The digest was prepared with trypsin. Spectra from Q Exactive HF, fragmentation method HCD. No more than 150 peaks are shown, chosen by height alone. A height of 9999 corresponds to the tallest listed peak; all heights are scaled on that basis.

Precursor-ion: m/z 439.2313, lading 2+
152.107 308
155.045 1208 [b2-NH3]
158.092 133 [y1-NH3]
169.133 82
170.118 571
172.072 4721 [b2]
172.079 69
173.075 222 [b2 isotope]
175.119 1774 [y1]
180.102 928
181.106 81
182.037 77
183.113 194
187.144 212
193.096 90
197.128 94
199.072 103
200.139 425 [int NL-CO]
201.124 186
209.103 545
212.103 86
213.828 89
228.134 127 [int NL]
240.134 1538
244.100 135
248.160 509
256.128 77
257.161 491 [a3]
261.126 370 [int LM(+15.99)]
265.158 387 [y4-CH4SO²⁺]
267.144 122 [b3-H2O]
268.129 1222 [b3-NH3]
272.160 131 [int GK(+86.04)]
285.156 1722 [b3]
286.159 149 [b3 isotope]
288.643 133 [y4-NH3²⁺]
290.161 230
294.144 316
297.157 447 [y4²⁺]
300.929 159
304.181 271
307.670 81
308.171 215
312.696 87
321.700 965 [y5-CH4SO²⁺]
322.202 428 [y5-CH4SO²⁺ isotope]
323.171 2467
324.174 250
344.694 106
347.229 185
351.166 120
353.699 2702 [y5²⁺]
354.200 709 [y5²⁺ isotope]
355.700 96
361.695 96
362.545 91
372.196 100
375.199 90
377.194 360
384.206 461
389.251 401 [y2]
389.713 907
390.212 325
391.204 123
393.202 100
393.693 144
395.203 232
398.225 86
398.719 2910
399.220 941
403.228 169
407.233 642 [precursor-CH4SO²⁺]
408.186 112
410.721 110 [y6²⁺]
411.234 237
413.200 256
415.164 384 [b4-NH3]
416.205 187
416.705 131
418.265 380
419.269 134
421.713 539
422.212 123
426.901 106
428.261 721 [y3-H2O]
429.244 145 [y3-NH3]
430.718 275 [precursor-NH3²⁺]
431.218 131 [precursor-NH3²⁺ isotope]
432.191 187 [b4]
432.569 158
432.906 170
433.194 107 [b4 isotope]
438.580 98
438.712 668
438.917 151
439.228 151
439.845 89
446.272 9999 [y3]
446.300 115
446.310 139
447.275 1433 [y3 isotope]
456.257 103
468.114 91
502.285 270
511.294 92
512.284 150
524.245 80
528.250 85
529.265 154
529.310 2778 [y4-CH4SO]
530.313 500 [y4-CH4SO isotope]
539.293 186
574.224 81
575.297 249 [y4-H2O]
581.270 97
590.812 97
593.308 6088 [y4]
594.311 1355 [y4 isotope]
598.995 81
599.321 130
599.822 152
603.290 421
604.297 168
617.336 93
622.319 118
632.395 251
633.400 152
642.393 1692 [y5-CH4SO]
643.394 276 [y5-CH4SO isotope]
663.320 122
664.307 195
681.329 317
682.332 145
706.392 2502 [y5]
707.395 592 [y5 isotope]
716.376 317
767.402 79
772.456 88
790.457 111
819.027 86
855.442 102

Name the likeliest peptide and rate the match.
GNLM(+15.99)GK(+86.04)R [probable]

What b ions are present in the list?
b2, b3 and b4.

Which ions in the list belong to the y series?
y1, y2, y3, y4, y5 and y6.

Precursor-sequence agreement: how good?
We calculate m/z 439.2316, so the error is -0.8 ppm.

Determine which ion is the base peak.
m/z 446.272, ion y3, the last 3 residues (GKR), charge 1+.